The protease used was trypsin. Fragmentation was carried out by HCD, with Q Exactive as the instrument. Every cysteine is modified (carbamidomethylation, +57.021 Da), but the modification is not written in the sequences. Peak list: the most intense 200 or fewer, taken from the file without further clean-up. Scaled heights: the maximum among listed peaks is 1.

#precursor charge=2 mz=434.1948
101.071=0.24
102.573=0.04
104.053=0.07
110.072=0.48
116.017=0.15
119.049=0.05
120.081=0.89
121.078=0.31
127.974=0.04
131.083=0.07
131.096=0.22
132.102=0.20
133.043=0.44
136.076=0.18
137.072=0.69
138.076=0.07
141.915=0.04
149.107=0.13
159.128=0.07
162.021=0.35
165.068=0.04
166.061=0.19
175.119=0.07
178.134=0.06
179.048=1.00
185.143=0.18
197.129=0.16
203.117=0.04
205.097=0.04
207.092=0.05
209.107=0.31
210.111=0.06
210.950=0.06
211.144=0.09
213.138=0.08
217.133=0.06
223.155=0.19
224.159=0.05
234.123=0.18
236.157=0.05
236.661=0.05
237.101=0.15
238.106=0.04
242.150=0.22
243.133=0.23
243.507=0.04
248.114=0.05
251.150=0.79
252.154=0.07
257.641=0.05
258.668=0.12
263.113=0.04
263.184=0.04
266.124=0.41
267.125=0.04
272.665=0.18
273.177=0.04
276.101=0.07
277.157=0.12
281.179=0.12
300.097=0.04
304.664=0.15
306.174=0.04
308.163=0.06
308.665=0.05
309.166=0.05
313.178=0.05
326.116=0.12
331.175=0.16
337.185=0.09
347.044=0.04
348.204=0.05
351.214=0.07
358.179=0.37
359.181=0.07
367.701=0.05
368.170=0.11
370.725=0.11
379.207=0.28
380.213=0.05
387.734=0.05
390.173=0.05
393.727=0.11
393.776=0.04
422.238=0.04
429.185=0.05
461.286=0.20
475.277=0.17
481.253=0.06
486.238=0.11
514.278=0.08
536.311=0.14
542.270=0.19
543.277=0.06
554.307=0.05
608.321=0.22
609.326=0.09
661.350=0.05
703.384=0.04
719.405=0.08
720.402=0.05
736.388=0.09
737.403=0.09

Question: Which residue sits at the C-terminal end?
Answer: C, cysteine.

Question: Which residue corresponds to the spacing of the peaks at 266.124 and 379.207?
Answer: The peaks are 113.083 apart, matching leucine or isoleucine (L/I) with residue mass 113.084.

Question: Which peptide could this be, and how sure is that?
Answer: GAHIYFC [very likely, 90%]

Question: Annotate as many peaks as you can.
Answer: [(101.071, "a2"), (110.072, "Imm-H"), (120.081, "Imm-F"), (133.043, "Imm-C(cam)"), (136.076, "Imm-Y"), (179.048, "y1"), (248.114, "b3-H2O"), (266.124, "b3"), (267.125, "b3 isotope"), (326.116, "y2"), (351.214, "a4"), (379.207, "b4"), (380.213, "b4 isotope"), (514.278, "a5"), (542.270, "b5"), (543.277, "b5 isotope")]

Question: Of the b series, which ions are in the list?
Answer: b3, b4 and b5.